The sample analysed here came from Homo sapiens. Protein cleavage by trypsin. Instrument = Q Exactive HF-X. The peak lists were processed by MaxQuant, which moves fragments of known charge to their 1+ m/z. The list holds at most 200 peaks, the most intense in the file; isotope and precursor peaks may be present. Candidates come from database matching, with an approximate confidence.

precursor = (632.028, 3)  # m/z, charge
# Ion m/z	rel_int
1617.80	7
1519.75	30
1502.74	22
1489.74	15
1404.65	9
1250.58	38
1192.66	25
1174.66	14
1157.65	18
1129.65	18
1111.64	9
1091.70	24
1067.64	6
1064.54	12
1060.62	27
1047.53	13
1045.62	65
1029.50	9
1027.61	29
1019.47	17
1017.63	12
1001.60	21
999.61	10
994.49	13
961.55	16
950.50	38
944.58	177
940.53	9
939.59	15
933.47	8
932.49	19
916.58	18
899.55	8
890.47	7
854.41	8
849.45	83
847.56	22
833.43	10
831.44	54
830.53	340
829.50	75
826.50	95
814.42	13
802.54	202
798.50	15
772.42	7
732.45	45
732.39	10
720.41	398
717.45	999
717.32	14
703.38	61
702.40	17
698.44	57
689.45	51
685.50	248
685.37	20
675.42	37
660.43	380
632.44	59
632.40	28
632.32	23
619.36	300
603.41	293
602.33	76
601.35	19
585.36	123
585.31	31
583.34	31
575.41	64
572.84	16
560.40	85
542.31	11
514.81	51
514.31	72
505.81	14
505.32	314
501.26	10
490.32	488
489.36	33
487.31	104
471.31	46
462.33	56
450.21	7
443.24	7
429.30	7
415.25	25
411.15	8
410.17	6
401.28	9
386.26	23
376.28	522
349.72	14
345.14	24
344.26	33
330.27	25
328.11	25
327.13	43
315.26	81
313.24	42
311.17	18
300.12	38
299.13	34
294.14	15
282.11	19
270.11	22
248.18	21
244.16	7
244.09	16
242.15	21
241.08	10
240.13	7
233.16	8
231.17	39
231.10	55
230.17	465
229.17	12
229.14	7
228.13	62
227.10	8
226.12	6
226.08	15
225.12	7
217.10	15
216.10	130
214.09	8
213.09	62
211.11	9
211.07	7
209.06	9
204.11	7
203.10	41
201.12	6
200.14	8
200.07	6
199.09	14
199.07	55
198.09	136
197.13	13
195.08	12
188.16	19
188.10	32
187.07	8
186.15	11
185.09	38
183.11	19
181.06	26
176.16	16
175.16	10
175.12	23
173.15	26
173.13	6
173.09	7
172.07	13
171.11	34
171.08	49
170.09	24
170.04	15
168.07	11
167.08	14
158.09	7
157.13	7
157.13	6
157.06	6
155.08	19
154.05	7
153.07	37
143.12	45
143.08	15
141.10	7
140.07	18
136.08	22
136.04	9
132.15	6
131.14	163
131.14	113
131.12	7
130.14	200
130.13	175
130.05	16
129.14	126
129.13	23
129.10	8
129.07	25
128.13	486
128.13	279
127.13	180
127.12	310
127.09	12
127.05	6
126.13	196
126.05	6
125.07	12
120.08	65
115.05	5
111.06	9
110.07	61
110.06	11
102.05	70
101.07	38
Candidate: (+229.16)-LFIGGLNTETNEK(+229.16)
ID confidence: 99%
Other possibilities: -
Chemical formula: C79[13C]8H142N18[15N]2O26; Calculated mass: 1893.0613 Da; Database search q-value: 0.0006; Order not fixed by the main ion series: L1-F2
Assigned peaks: 717.45 b5, 376.28 y1, 490.32 b2, 128.13 reporter ion, 230.17 intact tag, 720.41 y4, 660.43 b4, 830.53 b6, 505.32 y2, 127.12 reporter ion, 619.36 y3, 603.41 b3, 128.13 reporter ion, 802.54 a6, 130.14 reporter ion, 126.13 reporter ion, 127.13 reporter ion, 944.58 b7, 130.13 reporter ion, 131.14 reporter ion, 198.09 int. NT-18, 216.10 int. NT, 129.14 reporter ion, 131.14 reporter ion, 487.31 y2-18, 849.45 y5, 315.26 a1, 602.33 y3-17, 102.05 imm E, 1045.62 b8, 120.08 imm F, 575.41 a3, 228.13 int. LN, 213.09 int. TE-18, 703.38 y4-17, 462.33 a2, 231.10 int. TE, 831.44 y5-18, 689.45 a5, 143.12 int. IG-28, 327.13 int. NTE-18, 203.10 int. TE-28, 231.17 intact tag+i, 950.50 y6, 171.11 int. IG, 188.10 int. NT-28, 1027.61 b8-18, 345.14 int. NTE, 129.13 reporter ion, 601.35 y3-18, 932.49 y6-18, 916.58 a7, 1157.65 b9-17, 702.40 y4-18, 244.09 int. NE, 217.10 int. NT+i, 226.08 int. NE-18, 199.09 int. NT-18+i, 1174.66 b9, 1017.63 a8, 1064.54 y7, 933.47 y6-17, 200.14 int. LN-28, 214.09 int. TE-18+i, 229.14 int. LN+i, 204.11 int. TE-28+i, 244.16 y2-18^2, 132.15 reporter ion+i, 115.05 int. GG